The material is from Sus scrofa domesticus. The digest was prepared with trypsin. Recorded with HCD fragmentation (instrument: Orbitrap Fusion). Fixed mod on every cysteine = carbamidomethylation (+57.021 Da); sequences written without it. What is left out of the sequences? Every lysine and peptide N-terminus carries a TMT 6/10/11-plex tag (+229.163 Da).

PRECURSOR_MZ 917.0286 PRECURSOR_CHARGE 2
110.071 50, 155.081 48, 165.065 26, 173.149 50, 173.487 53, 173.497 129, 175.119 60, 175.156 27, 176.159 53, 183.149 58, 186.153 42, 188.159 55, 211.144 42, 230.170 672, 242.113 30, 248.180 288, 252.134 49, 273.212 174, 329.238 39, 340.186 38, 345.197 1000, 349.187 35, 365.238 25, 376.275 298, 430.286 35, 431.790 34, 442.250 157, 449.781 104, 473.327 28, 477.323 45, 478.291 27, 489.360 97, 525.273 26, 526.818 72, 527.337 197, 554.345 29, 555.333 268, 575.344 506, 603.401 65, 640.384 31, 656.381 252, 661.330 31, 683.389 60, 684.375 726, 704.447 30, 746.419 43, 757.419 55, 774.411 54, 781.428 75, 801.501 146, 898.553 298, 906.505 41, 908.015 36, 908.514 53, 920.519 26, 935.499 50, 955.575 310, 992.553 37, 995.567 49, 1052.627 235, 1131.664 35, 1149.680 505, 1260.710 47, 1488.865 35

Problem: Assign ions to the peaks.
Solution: y1 = 376.275 | y2 = 489.360 | y3 = 603.401 | y4 = 704.447 | y5 = 801.501 | y6 = 898.553 | y6++ = 449.781 | y7 = 955.575 | y7++ = 478.291 | y8 = 1052.627 | y8++ = 526.818 | y9 = 1149.680 | y9++ = 575.344 | y12 = 1488.865 | b1 = 345.197 | b2 = 442.250 | b3 = 555.333 | b4 = 684.375 | b5 = 781.428 | b7 = 935.499 | y9-H2O = 1131.664 | y10-H2O = 1260.710 | a3 = 527.337 | a4 = 656.381 | precursor-H2O++ = 908.015 | precursor-NH3++ = 908.514 | int PG = 155.081 | int PI-CO = 183.149 | int PI = 211.144 | int PPG = 252.134 | int PIE = 340.186 | int PPGP = 349.187 | cleaved tag = 230.170

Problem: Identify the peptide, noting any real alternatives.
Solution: DPIEPPGPPTNLK
Certainty: high, 99%

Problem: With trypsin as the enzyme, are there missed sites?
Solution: None present.

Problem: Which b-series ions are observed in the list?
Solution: b1, b2, b3, b4, b5 and b7.

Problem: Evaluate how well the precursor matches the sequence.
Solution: m/z (calc) = 917.0297; error = -1.3 ppm.

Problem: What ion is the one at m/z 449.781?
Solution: It is y6++ at m/z 449.781: the last 6 residues (PPTNLK), charge 2+.